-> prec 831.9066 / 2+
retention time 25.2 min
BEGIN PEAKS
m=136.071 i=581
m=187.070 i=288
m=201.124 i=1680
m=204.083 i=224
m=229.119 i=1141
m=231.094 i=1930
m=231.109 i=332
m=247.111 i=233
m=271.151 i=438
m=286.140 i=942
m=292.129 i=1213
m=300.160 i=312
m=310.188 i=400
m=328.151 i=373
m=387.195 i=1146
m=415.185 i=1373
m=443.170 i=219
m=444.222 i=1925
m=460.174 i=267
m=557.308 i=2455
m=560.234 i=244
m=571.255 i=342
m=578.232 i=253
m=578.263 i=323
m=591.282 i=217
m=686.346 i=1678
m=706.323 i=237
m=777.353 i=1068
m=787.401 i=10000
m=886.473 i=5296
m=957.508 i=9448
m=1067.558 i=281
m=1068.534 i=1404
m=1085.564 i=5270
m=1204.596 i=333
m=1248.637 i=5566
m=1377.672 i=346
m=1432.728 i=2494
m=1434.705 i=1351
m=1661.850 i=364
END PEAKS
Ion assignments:
231.094	y2
387.195	y3
444.222	y4
557.308	y5
686.346	y6
787.401	y7
886.473	y8
957.508	y9
1085.564	y10
1248.637	y11
1377.672	y12
1434.705	y13
229.119	b2
286.140	b3
415.185	b4
578.232	b5
706.323	b6
777.353	b7
1432.728	b13
1067.558	y10-H2O
1068.534	y10-NH3
560.234	b5-H2O
201.124	a2
187.070	internal-GE
292.129	internal-YQ
300.160	internal-LGE
Peptide candidates:
  DLGEYQAVTELGRPD - 99%
Elemental formula: C71H111N19O27
Precursor mass error: +5.4 ppm
Bonds covered: 12 of 14
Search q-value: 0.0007
Source protein: HLA class II histocompatibility antigen, DR beta 4 chain (HLA-DRB4, P13762)
Residues whose order the peaks leave open: D1-L2, P14-D15

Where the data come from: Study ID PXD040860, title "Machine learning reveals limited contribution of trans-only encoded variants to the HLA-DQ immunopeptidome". Sample origin: Homo sapiens. Conditions of this sample: run type: fraction series; strain: IHW09075; material: HLA-homozygous B lymphoblastoid cells; medium: RPMI with 15% fetal bovine serum and sodium pyruvate; extract: HLA-DQ-bound peptides (SPVL3 antibody affinity eluate); fraction: RP-HPLC fraction 21. These peptides were analyzed without prior protease digestion. The data come from TripleTOF 5600.